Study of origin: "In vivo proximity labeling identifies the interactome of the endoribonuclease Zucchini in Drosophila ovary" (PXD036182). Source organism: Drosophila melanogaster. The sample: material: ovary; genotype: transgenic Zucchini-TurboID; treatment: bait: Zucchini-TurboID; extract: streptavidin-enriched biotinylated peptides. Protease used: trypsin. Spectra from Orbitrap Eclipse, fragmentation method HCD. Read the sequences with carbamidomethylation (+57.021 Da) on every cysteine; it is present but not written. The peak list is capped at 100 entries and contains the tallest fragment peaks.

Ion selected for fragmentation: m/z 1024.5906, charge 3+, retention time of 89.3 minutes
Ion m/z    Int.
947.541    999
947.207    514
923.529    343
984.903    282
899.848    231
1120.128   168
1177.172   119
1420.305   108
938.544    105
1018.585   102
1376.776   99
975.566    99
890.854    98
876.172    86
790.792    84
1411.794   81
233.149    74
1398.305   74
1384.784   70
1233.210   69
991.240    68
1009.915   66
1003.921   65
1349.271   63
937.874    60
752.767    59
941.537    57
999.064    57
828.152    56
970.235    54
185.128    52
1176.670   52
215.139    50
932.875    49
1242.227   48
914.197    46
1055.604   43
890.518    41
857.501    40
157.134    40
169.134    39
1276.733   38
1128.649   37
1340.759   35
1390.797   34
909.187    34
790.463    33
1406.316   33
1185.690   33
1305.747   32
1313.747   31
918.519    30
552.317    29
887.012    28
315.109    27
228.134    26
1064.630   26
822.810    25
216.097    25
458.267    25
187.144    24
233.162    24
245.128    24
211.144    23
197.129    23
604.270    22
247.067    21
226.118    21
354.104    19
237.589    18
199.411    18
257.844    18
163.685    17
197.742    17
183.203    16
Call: LTLTFNRTRQAVITRELIEIISGAAALT
Assignment confidence: 90%
Modifications: none | Calculated mass: 3070.7503 Da | Precursor mass error: -0.1 ppm | Share of listed intensity explained: 40% | Bond coverage: 8 of 27 | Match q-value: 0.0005 | Measured neutral mass: 3070.750 Da | Order taken from the database: L1-T2, L3-T8, Q10-E19, I20-G23, L27-T28
Identified fragments:
233.149 → y2
215.139 → b2
947.541 → b8
552.317 → b9^2
1128.649 → b19^2
1313.747 → b23^2
1349.271 → b24^2
1384.784 → b25^2
1420.305 → b26^2
197.129 → b2-H2O
999.064 → b17-NH3^2
1055.604 → b18-NH3^2
1120.128 → b19-NH3^2
1176.670 → b20-NH3^2
1233.210 → b21-NH3^2
1276.733 → b22-NH3^2
1340.759 → b24-NH3^2
1411.794 → b26-NH3^2
187.144 → a2
1018.585 → p-H2O^3
216.097 → int SGA
1177.172 → b20-NH3^2 iso1